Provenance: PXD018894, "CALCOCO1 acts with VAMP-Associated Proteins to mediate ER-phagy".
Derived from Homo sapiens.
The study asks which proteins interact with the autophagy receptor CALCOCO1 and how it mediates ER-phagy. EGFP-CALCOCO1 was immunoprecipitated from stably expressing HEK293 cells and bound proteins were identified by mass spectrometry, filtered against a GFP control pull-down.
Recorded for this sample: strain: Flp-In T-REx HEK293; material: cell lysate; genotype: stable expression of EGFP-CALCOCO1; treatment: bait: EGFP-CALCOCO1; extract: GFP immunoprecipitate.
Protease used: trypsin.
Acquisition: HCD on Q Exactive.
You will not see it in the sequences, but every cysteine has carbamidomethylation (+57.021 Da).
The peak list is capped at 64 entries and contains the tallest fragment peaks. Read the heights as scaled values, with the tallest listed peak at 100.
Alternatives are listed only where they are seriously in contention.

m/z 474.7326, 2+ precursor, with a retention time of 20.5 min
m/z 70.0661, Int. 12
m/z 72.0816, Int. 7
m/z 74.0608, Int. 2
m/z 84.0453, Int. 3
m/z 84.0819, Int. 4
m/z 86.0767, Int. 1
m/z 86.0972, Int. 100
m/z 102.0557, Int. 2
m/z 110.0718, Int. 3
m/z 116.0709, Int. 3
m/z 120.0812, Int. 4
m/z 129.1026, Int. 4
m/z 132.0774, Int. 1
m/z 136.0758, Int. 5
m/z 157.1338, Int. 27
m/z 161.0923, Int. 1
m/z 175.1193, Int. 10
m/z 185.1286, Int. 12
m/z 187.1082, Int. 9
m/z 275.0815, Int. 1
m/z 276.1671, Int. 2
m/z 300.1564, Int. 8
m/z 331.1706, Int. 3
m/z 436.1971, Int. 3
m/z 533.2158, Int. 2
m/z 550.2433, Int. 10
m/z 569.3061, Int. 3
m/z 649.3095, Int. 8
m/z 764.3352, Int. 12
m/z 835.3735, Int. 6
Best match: LADVNCTR, probability 99%
Modifications: only the fixed ones | Elemental formula: C37H65N13O14S | Theoretical neutral mass: 947.4495 Da | Error: +1.2 ppm | Explained intensity: 78% | Bonds covered: 7 of 7 | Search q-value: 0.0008 | Neutral mass: 947.451 Da | Cleavage: one end was not made by the enzyme
Labelled peaks:
175.1193 → y1
276.1671 → y2
436.1971 → y3
550.2433 → y4
649.3095 → y5
764.3352 → y6
835.3735 → y7
185.1286 → b2
300.1564 → b3
533.2158 → y4-NH3
157.1338 → a2
275.0815 → int(NC)
72.0816 → imm V
74.0608 → imm T
86.0972 → imm L/I